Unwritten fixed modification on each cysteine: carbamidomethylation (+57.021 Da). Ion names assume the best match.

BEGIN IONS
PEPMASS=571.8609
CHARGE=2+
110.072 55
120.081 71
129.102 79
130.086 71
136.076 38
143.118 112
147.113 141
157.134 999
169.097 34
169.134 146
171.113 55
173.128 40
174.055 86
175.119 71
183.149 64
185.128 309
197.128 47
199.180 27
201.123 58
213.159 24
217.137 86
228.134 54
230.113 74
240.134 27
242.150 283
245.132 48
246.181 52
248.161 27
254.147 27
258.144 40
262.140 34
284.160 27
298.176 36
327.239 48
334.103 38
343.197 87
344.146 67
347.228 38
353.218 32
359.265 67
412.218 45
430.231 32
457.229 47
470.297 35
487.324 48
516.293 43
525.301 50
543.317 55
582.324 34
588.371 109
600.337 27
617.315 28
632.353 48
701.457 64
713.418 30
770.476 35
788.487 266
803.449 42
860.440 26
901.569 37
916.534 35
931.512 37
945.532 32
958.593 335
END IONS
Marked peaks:
- 147.113: y1
- 246.181: y2
- 359.265: y3
- 487.324: y4
- 588.371: y5
- 701.457: y6
- 788.487: y7
- 901.569: y8
- 958.593: y9
- 185.128: b2
- 242.150: b3
- 129.102: y1-18
- 130.086: y1-17
- 470.297: y4-17
- 770.476: y7-18
- 157.134: a2
- 143.118: internal-IG-28
- 171.113: internal-IG
- 173.128: internal-LS-28
- 201.123: internal-LS
- 213.159: internal-LV
- 230.113: internal-TQ
- 240.134: internal-GLS-18
- 258.144: internal-GLS
- 343.197: internal-LTQ
- 430.231: internal-SLTQ
Possible sequences: {"AIGLSLTQLVK": "firm, 99%"}
Explained intensity: 66%
Bond coverage: 9 of 10
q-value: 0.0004
Order not fixed by the main ion series: A1-I2

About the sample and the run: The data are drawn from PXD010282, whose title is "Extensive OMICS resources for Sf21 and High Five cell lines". The study covers Spodoptera frugiperda and Trichoplusia ni. Sample conditions: strain: Sf21; material: cells; extract: tryptic peptides, high pH reversed-phase prefractionated; method: MaxQuant Andromeda peak list, HCD FTMS. The sample was digested using trypsin. Fragments with a clear isotope pattern were recalculated as singly charged ions.